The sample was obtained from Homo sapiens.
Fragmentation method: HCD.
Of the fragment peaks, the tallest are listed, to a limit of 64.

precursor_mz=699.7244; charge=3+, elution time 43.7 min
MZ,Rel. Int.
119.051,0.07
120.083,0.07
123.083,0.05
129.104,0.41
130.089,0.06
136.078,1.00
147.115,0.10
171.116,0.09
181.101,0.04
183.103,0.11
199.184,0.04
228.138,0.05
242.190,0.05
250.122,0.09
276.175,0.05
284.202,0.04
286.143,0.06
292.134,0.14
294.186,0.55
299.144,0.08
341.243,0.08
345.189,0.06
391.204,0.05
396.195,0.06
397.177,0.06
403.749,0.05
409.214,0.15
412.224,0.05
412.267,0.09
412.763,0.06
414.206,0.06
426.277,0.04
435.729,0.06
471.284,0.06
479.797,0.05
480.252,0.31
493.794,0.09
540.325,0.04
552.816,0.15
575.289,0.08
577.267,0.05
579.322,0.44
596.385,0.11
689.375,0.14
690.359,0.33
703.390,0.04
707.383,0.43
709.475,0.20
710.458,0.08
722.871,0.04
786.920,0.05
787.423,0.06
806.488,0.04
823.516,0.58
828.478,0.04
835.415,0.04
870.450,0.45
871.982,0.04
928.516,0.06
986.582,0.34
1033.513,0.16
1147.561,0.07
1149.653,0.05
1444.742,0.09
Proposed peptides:
#1 LKLGIKPSINYYQVADFK	99%
Mods: none
Formula: C100H157N23O26
Monoisotopic mass: 2096.1670 Da
Precursor error: -7.5 ppm
Matched intensity: 67%
Cleavages seen: 12 of 17
Protein: Ribonuclease T2 (RNASET2, O00584)
Residues: 152-169
Observed mass: 2096.151 Da
Residues whose order the peaks leave open: L1-K2, L3-I5, P7-I9
Peaks accounted for:
y1 +K	147.115
y2 +F	294.186
y3 +D	409.214
y4 +A	480.252
y5 +V	579.322
y6 +Q	707.383
y7 +Y	870.450
y7^2	435.729
y8 +Y	1033.513
y9 +N	1147.561
y12 +PSI	1444.742
y12^2	722.871
y13^2 +K	786.920
y16^2 +LGI	928.516
b2 +LK	242.190
y1-H2O	129.104
y1-NH3	130.089
y2-H2O	276.175
y3-H2O	391.204
y6-H2O	689.375
y6-NH3	690.359
y6-H2O^2	345.189
int(LG)	171.116
int(IN)	228.138
int(LGI)	284.202
int(VAD)	286.143
int(YQ)	292.134
int(PSIN)	412.224
int(QVAD)	414.206
int(IKPS)	426.277
int(PSINY)	575.289
imm. F	120.083
imm. Y	136.078
y13^2 isotope	787.423